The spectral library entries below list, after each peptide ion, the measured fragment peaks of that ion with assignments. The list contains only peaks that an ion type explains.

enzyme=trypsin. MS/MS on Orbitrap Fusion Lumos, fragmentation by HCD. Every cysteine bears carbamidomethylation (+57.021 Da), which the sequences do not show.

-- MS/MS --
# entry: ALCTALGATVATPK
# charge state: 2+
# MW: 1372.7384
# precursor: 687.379
          mz       I(rel)   assignment
--------------------------------------
    1189.631           23          y12
    1029.597           57          y11
     928.554           45          y10
     857.514           81           y9
     744.430          100           y8
     616.363           23           y6
     586.313           21    y12-H2O²⁺
     345.214           16           y3
     244.165           20           y2
     185.128           17           b2
     157.133           17           a2
     147.112           19           y1
     133.044           24  imm(C(cam))
     129.102           23       y1-H2O
How sure: confident, 99%

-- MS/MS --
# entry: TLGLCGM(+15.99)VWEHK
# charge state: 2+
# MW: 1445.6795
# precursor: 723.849
          mz       I(rel)   assignment
--------------------------------------
    1232.562           82          y10
    1168.557           42    y10-CH4SO
    1062.455           95           y8
    1045.441            9       y8-NH3
     998.456           34     y8-CH4SO
     902.424           52           y7
     845.396            9           y6
     838.420           16     y7-CH4SO
     714.839           16 parent-H2O²⁺
     698.365           10           y5
     673.325           16        y11²⁺
     616.781           80        y10²⁺
     599.297           24           y4
     588.269           18         y9²⁺
     584.785           20  y10-CH4SO²⁺
     531.729           39         y8²⁺
     499.730            8   y8-CH4SO²⁺
     413.216           10           y3
     395.205            7       y3-H2O
     385.247            9           b4
     357.250           22           a4
     284.173           21           y2
     272.161           68           b3
     266.160           10       y2-H2O
     215.140           36           b2
     187.145          100           a2
     147.113           16           y1
     129.102            7       y1-H2O
How sure: confident, 99%